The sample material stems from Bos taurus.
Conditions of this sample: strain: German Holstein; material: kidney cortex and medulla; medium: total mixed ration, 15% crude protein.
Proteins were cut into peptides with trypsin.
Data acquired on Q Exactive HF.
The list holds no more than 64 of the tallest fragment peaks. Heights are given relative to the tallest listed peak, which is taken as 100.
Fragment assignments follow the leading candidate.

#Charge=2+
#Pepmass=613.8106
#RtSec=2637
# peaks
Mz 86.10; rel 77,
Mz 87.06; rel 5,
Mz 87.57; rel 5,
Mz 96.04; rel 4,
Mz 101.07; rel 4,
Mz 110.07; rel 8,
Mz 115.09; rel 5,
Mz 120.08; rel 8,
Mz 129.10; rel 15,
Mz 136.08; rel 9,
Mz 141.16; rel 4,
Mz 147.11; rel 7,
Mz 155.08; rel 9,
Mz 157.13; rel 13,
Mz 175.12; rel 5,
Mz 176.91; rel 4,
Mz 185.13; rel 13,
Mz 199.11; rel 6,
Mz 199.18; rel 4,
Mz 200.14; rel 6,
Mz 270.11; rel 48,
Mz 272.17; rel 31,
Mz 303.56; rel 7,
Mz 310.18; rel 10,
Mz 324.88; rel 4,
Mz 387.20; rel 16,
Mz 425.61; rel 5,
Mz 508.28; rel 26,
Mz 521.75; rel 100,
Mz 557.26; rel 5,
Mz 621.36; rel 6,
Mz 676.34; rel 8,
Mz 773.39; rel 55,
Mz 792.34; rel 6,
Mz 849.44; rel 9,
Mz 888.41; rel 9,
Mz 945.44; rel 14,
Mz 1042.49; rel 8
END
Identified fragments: 521.75: y9(2+) | 86.10: Imm-L/I | 773.39: y6 | 270.11: int(PGD) | 272.17: y2 | 387.20: y6(2+) | 945.44: y8 | 157.13: a2 | 185.13: b2 | 155.08: int(PG) | 888.41: y7 | 1042.49: y9 | 120.08: Imm-F | 676.34: y5 | 175.12: y1 | 557.26: y10(2+) | 101.07: Imm-Q
Possible identities: {"LAPGDPFQEPR": "99%"}
Chemical formula: C55H83N15O17 | Bond coverage: 8 of 10 | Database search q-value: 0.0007 | Source protein: Adaptor related protein complex 5 subunit sigma 1 (AP5S1, Q58D73) | Protein positions: 99-109 | Protein's organism: Bos taurus | Stretches of unproven order: F7-E9